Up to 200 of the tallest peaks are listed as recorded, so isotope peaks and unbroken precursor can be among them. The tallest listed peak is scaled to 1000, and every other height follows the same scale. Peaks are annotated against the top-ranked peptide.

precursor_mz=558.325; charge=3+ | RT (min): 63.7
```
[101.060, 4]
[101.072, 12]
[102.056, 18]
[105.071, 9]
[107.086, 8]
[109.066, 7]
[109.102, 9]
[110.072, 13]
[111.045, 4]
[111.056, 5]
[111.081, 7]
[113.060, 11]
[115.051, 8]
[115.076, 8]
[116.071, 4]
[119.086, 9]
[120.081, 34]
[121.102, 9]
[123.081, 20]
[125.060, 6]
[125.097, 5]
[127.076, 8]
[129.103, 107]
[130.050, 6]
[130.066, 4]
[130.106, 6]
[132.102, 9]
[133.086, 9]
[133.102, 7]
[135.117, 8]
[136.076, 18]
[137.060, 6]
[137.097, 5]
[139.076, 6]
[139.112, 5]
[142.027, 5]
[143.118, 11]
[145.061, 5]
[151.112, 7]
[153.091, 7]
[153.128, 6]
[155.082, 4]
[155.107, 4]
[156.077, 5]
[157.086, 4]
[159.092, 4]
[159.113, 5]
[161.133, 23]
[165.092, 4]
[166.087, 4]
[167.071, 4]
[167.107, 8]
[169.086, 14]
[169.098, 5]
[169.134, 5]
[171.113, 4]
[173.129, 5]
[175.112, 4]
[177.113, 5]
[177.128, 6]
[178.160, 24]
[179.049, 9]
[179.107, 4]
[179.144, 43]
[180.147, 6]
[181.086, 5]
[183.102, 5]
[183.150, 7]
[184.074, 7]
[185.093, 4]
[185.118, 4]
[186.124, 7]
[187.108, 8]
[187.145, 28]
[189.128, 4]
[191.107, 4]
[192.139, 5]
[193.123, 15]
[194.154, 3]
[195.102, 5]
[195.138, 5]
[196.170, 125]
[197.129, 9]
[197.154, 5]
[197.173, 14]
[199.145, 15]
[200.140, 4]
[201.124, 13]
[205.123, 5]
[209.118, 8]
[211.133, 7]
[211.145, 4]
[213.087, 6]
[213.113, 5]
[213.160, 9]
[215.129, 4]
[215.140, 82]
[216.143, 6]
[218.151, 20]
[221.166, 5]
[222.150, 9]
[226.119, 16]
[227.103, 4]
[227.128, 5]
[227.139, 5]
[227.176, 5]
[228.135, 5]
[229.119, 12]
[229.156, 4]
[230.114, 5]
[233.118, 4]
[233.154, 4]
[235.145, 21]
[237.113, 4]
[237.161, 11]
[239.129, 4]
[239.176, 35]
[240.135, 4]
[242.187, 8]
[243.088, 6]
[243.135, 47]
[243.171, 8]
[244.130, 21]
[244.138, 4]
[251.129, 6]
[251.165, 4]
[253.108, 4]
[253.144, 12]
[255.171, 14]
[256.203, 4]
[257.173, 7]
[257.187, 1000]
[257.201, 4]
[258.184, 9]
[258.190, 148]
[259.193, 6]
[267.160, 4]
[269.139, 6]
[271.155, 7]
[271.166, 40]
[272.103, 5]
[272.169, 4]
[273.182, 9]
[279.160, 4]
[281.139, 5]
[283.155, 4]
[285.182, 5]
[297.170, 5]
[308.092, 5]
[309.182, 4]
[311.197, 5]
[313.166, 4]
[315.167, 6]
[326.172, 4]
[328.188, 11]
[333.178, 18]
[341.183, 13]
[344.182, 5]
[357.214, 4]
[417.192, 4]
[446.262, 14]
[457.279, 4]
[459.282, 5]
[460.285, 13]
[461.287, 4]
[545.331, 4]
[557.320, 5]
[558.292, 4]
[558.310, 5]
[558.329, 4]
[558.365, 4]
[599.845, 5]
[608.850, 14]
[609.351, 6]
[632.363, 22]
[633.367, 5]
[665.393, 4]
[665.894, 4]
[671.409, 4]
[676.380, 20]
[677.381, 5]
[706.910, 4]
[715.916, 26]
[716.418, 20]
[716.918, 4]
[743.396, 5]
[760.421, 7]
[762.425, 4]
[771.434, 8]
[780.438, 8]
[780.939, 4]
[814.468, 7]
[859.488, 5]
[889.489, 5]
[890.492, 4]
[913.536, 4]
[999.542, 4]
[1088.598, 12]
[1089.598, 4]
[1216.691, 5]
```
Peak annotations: 101.072 -> immonium Q | 102.056 -> immonium E | 200.140 -> y2-H2O | 201.124 -> y2-NH3 | 215.140 -> a2 | 216.143 -> a2 13C | 218.151 -> y2 | 243.135 -> b2 | 244.138 -> b2 13C | 315.167 -> y3-H2O | 326.172 -> b3-H2O | 333.178 -> y3 | 344.182 -> b3 | 446.262 -> y4 | 545.331 -> y5 | 599.845 -> y11-H2O^2 | 608.850 -> y11^2 | 609.351 -> y11^2 13C | 632.363 -> y6 | 633.367 -> y6 13C | 665.393 -> y12^2 | 665.894 -> y12^2 13C | 706.910 -> y13-H2O^2 | 715.916 -> y13^2 | 716.418 -> y13^2 13C | 716.918 -> y13^2 13C2 | 743.396 -> y7-NH3 | 760.421 -> y7 | 771.434 -> y14-H2O^2 | 780.438 -> y14^2 | 780.939 -> y14^2 13C | 814.468 -> b7 | 859.488 -> y8 | 913.536 -> b8 | 1088.598 -> y10 | 1089.598 -> y10 13C | 1216.691 -> y11
Sequence: LETLKTQVQSVIDKA (0.90)
Backbone bonds with an ion: 12 of 14

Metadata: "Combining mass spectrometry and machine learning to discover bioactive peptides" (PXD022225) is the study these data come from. The sample material stems from Mus musculus. Sample conditions: material: brain; strain: C57BL/KS; genotype: Lepr db/+; health: lean control; time: age 15 weeks. Enzyme field: none; sample not digested. For these spectra the fragmentation method was HCD.